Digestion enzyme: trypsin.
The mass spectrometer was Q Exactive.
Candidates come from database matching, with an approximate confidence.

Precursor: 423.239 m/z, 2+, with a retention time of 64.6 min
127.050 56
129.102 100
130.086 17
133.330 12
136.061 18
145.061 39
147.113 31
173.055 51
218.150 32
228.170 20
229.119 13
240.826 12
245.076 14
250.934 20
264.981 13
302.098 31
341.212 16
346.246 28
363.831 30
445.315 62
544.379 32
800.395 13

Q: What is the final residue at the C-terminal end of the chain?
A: It is lysine (K).

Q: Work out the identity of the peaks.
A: 129.10 y1-H2O, 130.09 y1-NH3, 145.06 a2, 147.11 y1, 173.06 b2, 218.15 y2, 228.17 int VK, 229.12 int EV, 245.08 int DE, 302.10 b3, 346.25 y3, 445.32 y4, 544.38 y5

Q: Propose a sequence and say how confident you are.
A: GDEVVKAK (prob. 99%)

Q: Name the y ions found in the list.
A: y1, y2, y3, y4 and y5.